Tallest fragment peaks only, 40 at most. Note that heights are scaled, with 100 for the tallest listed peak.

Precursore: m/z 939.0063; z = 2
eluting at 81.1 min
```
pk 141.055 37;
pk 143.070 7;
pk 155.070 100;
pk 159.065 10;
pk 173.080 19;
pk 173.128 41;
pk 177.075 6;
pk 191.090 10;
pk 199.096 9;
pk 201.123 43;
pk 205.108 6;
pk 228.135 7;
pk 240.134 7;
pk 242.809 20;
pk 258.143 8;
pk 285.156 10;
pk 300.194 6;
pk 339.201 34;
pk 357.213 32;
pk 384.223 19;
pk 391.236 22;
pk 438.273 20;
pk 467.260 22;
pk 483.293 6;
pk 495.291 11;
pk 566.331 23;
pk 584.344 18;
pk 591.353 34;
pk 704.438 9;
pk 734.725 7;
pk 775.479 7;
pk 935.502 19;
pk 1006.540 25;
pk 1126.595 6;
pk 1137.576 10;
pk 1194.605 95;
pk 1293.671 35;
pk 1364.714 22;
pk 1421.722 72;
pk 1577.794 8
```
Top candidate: TVVGVGAVGMAC(cam)AISILMK (99%)
Modified residues: carbamidomethylation on C12; Precursor mass error: -0.2 ppm; Matched intensity: 67%; Backbone bonds with an ion: 14 of 18; Source protein: L-lactate dehydrogenase A chain (LDHA, P00338); Position in protein: 24-42; Organism: Homo sapiens; Measured neutral mass: 1875.998 Da; Order taken from the database: T1-V2, S15-I16, L17-K19
What each peak is: 391.236 y3, 591.353 y5, 704.438 y6, 775.479 y7, 935.502 y8, 1006.540 y9, 1137.576 y10, 1194.605 y11, 1293.671 y12, 1364.714 y13, 1421.722 y14, 1577.794 y16, 201.123 b2, 300.194 b3, 357.213 b4, 584.344 b7, 339.201 b4-18, 438.273 b5-18, 495.291 b6-18, 566.331 b7-18, 173.128 a2, 228.135 int(VGA), 285.156 int(GVGA)

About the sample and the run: Sample organism: Homo sapiens. Sample conditions: run type: fraction series; material: primary fibroblasts, quiescent; genotype: mixed 1:1: Atg5 knockout and wild type with vector; method: SILAC 13C6 Arg/Lys heavy (wild type) vs light (Atg5-/-), high-pH fractionation, Q Exactive; silac mix: heavy wild type plus vector, light Atg5-/-; fraction: fraction 8. Ion dissociation was performed by HCD.